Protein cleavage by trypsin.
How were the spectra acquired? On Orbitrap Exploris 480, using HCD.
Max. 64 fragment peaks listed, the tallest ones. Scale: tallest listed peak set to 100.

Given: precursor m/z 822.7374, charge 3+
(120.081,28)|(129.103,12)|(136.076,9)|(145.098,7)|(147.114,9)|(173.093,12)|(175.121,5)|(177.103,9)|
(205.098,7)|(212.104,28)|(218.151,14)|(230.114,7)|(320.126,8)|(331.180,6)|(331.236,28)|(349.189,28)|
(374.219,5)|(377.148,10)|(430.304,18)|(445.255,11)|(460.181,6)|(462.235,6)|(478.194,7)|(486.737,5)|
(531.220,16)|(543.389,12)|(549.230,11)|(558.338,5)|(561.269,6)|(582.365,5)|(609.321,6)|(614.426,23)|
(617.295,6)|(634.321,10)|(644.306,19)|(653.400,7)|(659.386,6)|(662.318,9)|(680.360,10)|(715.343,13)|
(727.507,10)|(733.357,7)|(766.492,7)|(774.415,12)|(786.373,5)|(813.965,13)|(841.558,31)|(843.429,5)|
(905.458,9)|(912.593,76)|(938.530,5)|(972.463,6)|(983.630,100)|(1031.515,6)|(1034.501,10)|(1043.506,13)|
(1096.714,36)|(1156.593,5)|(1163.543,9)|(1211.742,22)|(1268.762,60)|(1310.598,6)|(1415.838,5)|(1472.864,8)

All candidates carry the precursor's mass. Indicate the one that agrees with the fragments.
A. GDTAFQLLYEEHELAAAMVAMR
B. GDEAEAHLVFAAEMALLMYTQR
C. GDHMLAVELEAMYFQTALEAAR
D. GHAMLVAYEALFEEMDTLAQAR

Answer: D
A count of matched b and y ions gives 2 for A, 1 for B, 1 for C and 16 for D.

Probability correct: 0.99
Interpreted peaks: {"imm. F": 120.081, "imm. Y": 136.076, "y1": 175.121, "y3": 374.219, "y4": 445.255, "b9++": 486.737, "y5": 558.338, "b6": 609.321, "y6": 659.386, "b7": 680.360, "y7": 774.415, "b8": 843.429, "y8": 905.458, "b9": 972.463, "y9": 1034.501, "b10": 1043.506, "b11": 1156.593, "y10": 1163.543}
Looks chimeric with: ATGFGDLAANIALVLAK (2+, m/z 822.98): y1 147.114, b2 173.093, y2 218.151, b3 230.114, y3 331.236, y4 430.304, y5 543.389, b6 549.230, y6 614.426, b7 662.318, y7 727.507, b8 733.357, y8 841.558, y9 912.593, y10 983.630, y11 1096.714, y12 1211.742, y13 1268.762, y14 1415.838, y15 1472.864